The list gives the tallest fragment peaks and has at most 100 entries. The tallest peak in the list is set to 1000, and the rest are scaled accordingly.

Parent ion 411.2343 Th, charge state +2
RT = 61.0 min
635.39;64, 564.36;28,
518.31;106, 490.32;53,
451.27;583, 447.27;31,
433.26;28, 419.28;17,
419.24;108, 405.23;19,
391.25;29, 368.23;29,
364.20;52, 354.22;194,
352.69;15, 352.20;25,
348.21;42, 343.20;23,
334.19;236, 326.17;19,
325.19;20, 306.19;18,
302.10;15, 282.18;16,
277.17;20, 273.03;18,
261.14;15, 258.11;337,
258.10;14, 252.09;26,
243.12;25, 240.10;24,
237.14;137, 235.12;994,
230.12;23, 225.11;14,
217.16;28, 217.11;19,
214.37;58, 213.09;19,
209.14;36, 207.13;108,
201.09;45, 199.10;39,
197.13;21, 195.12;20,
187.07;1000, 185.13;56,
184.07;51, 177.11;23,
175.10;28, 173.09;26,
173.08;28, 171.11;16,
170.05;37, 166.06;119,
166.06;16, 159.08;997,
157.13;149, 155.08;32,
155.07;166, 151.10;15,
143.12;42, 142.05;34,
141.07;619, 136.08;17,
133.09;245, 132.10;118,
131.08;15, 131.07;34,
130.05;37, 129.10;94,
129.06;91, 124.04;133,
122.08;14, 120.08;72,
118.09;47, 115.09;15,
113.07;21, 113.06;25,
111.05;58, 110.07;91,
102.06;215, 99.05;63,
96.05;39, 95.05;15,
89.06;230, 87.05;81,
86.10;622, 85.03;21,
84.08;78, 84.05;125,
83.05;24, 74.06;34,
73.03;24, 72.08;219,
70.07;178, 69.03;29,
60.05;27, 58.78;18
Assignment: GEALPHVV
Probability: 0.99
Next best: -
PTMs: none
Formula: C37H60N10O11
Precursor mass error: +11.8 ppm
Matched intensity: 65%
Backbone bonds with an ion: 6 of 7
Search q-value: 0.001
Organism: Homo sapiens
Order taken from the database: G1-E2
Assignments:
| m/z | ion |
|---|---|
| 70.07 | imm P |
| 72.08 | imm V |
| 84.05 | imm E-H2O |
| 86.10 | imm L/I |
| 102.06 | imm E |
| 110.07 | imm H |
| 118.09 | y1 |
| 157.13 | int AL-CO |
| 159.08 | a2 |
| 173.09 | int EA-CO |
| 185.13 | int AL |
| 187.07 | b2 |
| 201.09 | int EA |
| 207.13 | int PH-CO |
| 209.14 | int HV-CO |
| 217.16 | y2 |
| 230.12 | a3 |
| 235.12 | int PH |
| 237.14 | int HV |
| 240.10 | b3-H2O |
| 258.11 | b3 |
| 282.18 | int ALP |
| 334.19 | int PHV |
| 348.21 | int LPH |
| 352.69 | b7++ |
| 354.22 | y3 |
| 419.24 | int ALPH |
| 433.26 | y4-H2O |
| 447.27 | int LPHV |
| 451.27 | y4 |
| 564.36 | y5 |
| 635.39 | y6 |

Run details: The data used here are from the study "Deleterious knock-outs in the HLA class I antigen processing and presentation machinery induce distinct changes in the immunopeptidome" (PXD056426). The sample was obtained from Homo sapiens. Recorded for this sample: strain: HAP1; material: cultured cells; extract: HLA class I immunopeptides (W6/32 immunoprecipitation). Data were acquired on peptides that had not been treated with a protease. Mass spectrometer Q Exactive HF, fragmentation HCD.